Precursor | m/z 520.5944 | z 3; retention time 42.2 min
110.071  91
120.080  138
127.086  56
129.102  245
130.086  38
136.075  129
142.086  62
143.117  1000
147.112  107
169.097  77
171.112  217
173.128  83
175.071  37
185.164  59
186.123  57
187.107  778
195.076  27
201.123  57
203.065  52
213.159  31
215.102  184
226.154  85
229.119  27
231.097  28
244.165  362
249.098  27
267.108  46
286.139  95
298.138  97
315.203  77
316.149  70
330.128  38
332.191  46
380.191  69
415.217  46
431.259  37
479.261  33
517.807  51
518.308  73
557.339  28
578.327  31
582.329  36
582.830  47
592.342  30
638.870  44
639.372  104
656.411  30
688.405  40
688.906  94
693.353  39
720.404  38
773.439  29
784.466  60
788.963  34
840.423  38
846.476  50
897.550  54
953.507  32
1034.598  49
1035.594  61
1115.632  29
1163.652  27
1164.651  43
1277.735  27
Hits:
- EEYGKLFDFVNAK [good]
Modified residues: none; Error: -3.5 ppm; Share of listed intensity explained: 16%; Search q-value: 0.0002; Protein: FACT complex subunit SSRP1 (SSRP1, Q08945); Species: Homo sapiens; Measured neutral mass: 1558.761 Da; Order taken from the database: E1-K5, N11-A12
Explained peaks: [(120.080, "imm(F)"), (129.102, "y1-H2O"), (130.086, "y1-NH3"), (136.075, "imm(Y)"), (147.112, "y1"), (201.123, "y2-NH3"), (231.097, "a2"), (332.191, "y3"), (431.259, "y4"), (578.327, "y5"), (693.353, "y6"), (840.423, "y7"), (953.507, "y8")]

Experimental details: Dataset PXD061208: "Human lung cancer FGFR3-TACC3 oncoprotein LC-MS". The sample was prepared from Homo sapiens. Sample conditions: strain: A549; material: cell lysate immunoprecipitate; genotype: FGFR3 overexpression; extract: anti-FLAG immunoprecipitation. Enzyme: trypsin. Data were collected with HCD fragmentation on Orbitrap Exploris 480.